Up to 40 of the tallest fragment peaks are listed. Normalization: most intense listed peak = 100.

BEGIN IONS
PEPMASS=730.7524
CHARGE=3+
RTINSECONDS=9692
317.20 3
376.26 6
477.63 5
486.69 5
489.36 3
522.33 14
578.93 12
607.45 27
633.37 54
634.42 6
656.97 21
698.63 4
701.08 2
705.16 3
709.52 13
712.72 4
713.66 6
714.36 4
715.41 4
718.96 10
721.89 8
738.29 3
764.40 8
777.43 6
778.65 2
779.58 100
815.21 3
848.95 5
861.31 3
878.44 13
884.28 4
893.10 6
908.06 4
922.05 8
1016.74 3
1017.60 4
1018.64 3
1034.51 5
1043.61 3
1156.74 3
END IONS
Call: [+229.1629]-VVTATGTLALGVNMPC[+57.0215]K[+229.1629]
Estimated probability: 99%
Also possible: none in contention
Mods: a TMT 6/10/11-plex tag on the N-terminus, carbamidomethylation on C16 and a TMT 6/10/11-plex tag on K17
Theoretical neutral mass: 2189.2318 Da
Explained intensity: 72%
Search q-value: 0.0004
Taxon: Homo sapiens
Measured neutral mass: 2189.235 Da
Residues the ladder does not order: V1-A9, P15-C16
Ions assigned: y3++ at 317.20, y1+ at 376.26, y6++ at 489.36, b9++ at 522.33, b10++ at 578.93, b11++ at 607.45, y3+ at 633.37, y3+ iso1 at 634.42, b12++ at 656.97, y4+ at 764.40, b14++ at 779.58, y5+ at 878.44, b16++ at 908.06, y7-NH3+ at 1017.60, y7-NH3+ iso1 at 1018.64, y7+ at 1034.51, b9+ at 1043.61, b10+ at 1156.74

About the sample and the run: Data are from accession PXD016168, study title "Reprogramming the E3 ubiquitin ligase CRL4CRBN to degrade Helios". The specimen is from Homo sapiens. Digestion enzyme: trypsin. The spectra come from Orbitrap Fusion Lumos, and fragmentation was by CID. Expect fragment mass errors of up to 0.5 m/z.